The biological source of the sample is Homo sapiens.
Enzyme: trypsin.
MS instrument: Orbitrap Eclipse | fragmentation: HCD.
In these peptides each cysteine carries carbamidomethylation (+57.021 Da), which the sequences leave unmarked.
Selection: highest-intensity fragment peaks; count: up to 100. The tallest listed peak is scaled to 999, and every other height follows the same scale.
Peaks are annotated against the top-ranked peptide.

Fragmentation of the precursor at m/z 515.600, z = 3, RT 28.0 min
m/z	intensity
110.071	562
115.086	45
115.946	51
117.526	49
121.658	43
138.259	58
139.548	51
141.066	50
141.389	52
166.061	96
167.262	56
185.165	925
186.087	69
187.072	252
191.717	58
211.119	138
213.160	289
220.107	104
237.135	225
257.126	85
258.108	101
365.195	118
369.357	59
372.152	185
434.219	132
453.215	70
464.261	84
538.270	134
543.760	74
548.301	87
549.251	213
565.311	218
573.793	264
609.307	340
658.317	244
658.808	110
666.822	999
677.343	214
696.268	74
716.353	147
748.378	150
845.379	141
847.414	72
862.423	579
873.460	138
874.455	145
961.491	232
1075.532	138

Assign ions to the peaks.
| m/z | ion |
|---|---|
| 434.22 | y4 |
| 549.25 | y5 +D |
| 677.34 | y6 +K |
| 748.38 | y7 +A |
| 862.42 | y8 +N |
| 961.49 | y9 +V |
| 1075.53 | y10 +N |
| 538.27 | y10++ |
| 573.79 | y11++ +A |
| 609.31 | y12++ +A |
| 666.82 | y13++ +D |
| 716.35 | y14++ +V |
| 213.16 | b2 +LV |
| 658.32 | y13-NH3++ |
| 185.17 | a2 |
| 186.09 | internal AN |
| 187.07 | internal DA |
| 257.13 | internal AAN |
| 258.11 | internal DAA |
| 372.15 | internal DAAN |

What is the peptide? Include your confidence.
- LVDAANVNAKDMAGR, probability 99%

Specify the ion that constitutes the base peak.
At m/z 666.822 the ion is y13++, which denotes the last 13 residues (DAANVNAKDMAGR), charge 2+.